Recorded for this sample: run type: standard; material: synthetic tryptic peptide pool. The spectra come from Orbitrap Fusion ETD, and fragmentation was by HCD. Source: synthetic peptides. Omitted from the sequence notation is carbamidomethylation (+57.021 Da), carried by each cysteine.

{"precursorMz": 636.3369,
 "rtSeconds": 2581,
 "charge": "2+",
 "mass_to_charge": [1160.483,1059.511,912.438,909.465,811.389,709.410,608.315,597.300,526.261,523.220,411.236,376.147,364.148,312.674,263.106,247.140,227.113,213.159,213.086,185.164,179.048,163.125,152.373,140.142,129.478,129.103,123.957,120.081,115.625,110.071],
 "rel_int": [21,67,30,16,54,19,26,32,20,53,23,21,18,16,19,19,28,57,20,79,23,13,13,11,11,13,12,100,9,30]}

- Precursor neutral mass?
  1270.659 Da, found by subtracting 1.00728 from the m/z and multiplying the difference by 2.

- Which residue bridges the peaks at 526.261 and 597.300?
  Measured gap 71.039 versus residue mass 71.037: a match to alanine (A).

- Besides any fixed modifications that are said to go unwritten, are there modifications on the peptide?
  Yes, record deamidation on N8.

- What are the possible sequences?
  LVFTDVAN[Deamidated]AIHA
Confidence in the match: 98%

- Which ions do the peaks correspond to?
  - 110.07: imm H
- 120.08: imm F
- 185.16: a2
- 213.16: b2
- 227.11: y2
- 364.15: int(FTD)
- 411.24: y4
- 526.26: y5
- 597.30: y6
- 811.39: y8
- 912.44: y9
- 1059.51: y10

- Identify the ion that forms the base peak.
  It is imm F at m/z 120.081: the immonium ion of phenylalanine.

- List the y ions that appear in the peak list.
  y2, y4, y5, y6, y8, y9 and y10.